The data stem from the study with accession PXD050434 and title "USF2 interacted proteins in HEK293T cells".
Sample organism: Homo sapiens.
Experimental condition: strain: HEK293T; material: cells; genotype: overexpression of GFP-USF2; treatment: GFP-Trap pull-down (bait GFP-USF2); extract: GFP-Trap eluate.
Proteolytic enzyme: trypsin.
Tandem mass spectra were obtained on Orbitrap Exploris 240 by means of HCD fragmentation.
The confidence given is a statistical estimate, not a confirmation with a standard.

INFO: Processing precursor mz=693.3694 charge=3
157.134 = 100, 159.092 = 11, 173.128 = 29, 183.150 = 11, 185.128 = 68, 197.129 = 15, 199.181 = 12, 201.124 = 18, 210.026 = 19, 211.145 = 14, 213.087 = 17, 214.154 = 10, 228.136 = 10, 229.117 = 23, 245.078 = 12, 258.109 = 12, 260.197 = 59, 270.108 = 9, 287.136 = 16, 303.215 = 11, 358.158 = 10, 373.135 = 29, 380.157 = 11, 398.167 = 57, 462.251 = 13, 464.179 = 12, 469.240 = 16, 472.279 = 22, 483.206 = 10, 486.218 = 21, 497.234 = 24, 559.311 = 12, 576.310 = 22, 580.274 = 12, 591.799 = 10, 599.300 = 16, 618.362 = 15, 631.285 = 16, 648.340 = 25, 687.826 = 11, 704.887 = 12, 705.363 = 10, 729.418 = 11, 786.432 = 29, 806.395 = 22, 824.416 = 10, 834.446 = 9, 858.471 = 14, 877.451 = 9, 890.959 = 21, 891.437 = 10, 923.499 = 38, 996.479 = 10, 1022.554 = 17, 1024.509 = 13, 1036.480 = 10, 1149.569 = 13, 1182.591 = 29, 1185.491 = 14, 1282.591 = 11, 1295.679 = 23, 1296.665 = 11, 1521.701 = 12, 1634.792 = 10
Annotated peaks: 260.197 = y2 +IK; 472.279 = y4 +PD; 559.311 = y5 +S; 729.418 = y7 +GL; 786.432 = y8 +G; 923.499 = y9 +H; 462.251 = y9++; 1022.554 = y10 +V; 1182.591 = y11 +C[+57.0215]; 591.799 = y11++; 1295.679 = y12 +L; 648.340 = y12++; 704.887 = y13++ +I; 890.959 = y16++ +DEQ; 185.128 = b2 +AL; 824.416 = y15-H2O++; 157.134 = a2; 173.128 = LS-CO internal; 201.124 = LS internal; 213.087 = PD internal; 228.136 = GGL internal; 229.117 = ID internal; 245.078 = DE internal; 258.109 = EQ internal; 358.158 = IDE internal; 373.135 = DEQ internal; 486.218 = IDEQ internal
Peptide: ALIDEQILC[+57.0215]VHGGLSPDIK - very high, 99%
Modified residues: carbamidomethylation on C9
Bond coverage: 12 of 18
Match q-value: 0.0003
Protein match: Serine/threonine-protein phosphatase 6 catalytic subunit (PPP6C, O00743)
Location: 153-171
Species: Homo sapiens
Specificity: one end was not made by the enzyme
Order not shown by the fragments: A1-L2, D4-Q6, G13-L14, P16-D17, I18-K19